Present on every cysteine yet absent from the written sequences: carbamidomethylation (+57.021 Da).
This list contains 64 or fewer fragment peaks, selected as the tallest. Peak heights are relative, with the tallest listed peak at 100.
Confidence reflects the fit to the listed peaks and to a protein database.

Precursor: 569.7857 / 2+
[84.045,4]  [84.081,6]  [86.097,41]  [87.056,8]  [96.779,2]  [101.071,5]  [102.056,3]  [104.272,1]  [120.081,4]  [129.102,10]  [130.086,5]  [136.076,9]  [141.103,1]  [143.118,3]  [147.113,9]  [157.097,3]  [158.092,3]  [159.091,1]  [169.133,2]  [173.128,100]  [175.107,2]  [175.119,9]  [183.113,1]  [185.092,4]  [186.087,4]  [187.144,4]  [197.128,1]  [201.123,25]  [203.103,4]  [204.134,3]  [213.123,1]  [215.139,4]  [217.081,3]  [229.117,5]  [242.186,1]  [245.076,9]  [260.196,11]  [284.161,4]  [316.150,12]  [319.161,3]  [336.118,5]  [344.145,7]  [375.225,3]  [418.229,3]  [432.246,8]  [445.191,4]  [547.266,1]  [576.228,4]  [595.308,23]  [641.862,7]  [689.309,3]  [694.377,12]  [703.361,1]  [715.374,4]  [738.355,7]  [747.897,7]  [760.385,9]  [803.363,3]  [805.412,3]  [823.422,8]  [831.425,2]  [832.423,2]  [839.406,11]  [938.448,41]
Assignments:
ion	m/z
y1	147.113
y2	260.196
y3	375.225
y4	432.246
y5	595.308
y6	694.377
y7	823.422
y8	938.448
b2	201.123
b3	316.150
b4	445.191
y1-H2O	129.102
y1-NH3	130.086
y2-H2O	242.186
y7-H2O	805.412
b2-H2O	183.113
b6-H2O	689.309
a2	173.128
int. DE-CO	217.081
int. LD	229.117
int. DE	245.076
int. YGD	336.118
int. DEV	344.145
imm(E-H2O)	84.045
imm(K-NH3)	84.081
imm(L/I)	86.097
imm(E)	102.056
imm(Y)	136.076
Peptide: SLDEVYGDLK 0.99
Modified residues: none | Monoisotopic mass: 1137.5554 Da | Matched intensity: 73% | Measured neutral mass: 1137.557 Da | Cleavage: one end was not made by the enzyme | Order not fixed by the main ion series: S1-L2

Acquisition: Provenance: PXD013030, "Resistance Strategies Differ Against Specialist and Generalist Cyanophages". Conditions of this sample: organism: Synechococcus; treatment: cyanophage infection. Protease used: trypsin. Acquisition details: instrument Q Exactive, fragmentation HCD.